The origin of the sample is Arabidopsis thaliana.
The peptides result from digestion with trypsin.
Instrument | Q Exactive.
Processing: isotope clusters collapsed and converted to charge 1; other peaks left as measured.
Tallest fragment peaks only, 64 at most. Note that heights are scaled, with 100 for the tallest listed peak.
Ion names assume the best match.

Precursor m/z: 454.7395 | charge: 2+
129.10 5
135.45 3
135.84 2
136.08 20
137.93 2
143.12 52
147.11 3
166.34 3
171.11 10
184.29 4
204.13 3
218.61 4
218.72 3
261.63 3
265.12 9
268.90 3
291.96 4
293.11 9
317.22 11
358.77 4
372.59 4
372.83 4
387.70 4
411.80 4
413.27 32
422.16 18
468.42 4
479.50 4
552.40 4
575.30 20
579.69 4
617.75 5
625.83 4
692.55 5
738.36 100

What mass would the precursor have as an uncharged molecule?
It comes to 907.464 Da, via (m/z − 1.00728) × 2.

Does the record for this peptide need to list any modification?
No reportable modification.

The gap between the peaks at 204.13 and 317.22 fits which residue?
The peaks are 113.09 apart, matching leucine or isoleucine (L/I) with residue mass 113.08.

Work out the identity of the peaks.
738.36 y6+; 143.12 a2+; 136.08 immonium Y; 575.30 y5+; 422.16 YEE internal; 317.22 y3+; 171.11 b2+; 265.12 YE-CO internal; 293.11 YE internal; 129.10 y1-H2O+; 204.13 y2+; 147.11 y1+

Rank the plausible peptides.
AVYEELGK
Match probability: 0.98

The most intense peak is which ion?
The signal at m/z 738.36 is annotated y6+: the last 6 residues (YEELGK), charge 1+.

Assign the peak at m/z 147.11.
The peak at m/z 147.11 is the ion y1+, which here means the last residue (K), charge 1+.

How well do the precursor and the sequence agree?
Theoretical m/z 454.7398; mass error -0.7 ppm.